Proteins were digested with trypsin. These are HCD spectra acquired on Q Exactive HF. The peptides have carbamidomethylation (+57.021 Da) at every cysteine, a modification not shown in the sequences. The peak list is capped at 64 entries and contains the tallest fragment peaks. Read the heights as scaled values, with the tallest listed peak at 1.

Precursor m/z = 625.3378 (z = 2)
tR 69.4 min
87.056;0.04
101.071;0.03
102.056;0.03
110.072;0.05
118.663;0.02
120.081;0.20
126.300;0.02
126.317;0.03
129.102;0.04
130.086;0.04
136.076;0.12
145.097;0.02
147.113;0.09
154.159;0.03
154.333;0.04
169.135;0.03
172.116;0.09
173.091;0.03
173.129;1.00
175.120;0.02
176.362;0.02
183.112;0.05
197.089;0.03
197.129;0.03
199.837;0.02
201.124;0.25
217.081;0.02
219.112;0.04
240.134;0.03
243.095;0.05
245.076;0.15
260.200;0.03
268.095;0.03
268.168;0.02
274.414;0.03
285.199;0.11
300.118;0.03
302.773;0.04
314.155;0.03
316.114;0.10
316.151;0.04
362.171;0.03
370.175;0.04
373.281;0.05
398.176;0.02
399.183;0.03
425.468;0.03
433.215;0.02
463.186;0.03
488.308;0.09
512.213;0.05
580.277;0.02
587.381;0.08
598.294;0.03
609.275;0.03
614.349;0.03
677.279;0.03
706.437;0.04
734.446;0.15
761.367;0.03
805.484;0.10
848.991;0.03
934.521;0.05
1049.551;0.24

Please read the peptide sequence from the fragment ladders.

The precursor, m/z 625.3378 with charge state 2+, has neutral mass 1248.661 Da.

y-ion series, C-terminus onward, starting at 19.018 (water plus a proton):
y1 147.113: +128.095 = K
y2 260.200: +113.087 = L/I
y3 373.281: +113.081 = L/I
y4 488.308: +115.027 = D
y5 587.381: +99.073 = V
y6 734.446: +147.065 = F
y7 805.484: +71.038 = A
y8 934.521: +129.037 = E
y9 1049.551: +115.030 = D
Last y ion to whole peptide (MH+): 200.12 = a gap that may be L/I + S, or T + V (this step gives no order)

b series, read from the N-terminus, beginning at a proton (1.007):
b2 201.124: +200.117 = a gap that may be L/I + S, or T + V (this step gives no order)
b3 316.151: +115.027 = D

Combined: <200.117>DEAFVDLLK. These steps give only the mass of each gap. Leu and Ile weigh the same, so both are written L.

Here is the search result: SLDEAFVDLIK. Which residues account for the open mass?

The gap of 200.117 is SL, calculated 200.116.
The peptide's calculated mass is 1248.660 Da.

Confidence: 99%
Annotation: 102.056 (imm(E)) | 120.081 (imm(F)) | 129.102 (y(1)-H2O) | 130.086 (y(1)-NH3) | 147.113 (y(1)) | 173.129 (a(2)) | 183.112 (b(2)-H2O) | 201.124 (b(2)) | 217.081 (int(DE-CO)) | 219.112 (int(AF)) | 245.076 (int(DE)) | 260.200 (y(2)) | 316.114 (int(DEA)) | 316.151 (b(3)) | 362.171 (int(FVD)) | 373.281 (y(3)) | 463.186 (int(DEAF)) | 488.308 (y(4)) | 587.381 (y(5)) | 734.446 (y(6)) | 805.484 (y(7)) | 934.521 (y(8)) | 1049.551 (y(9))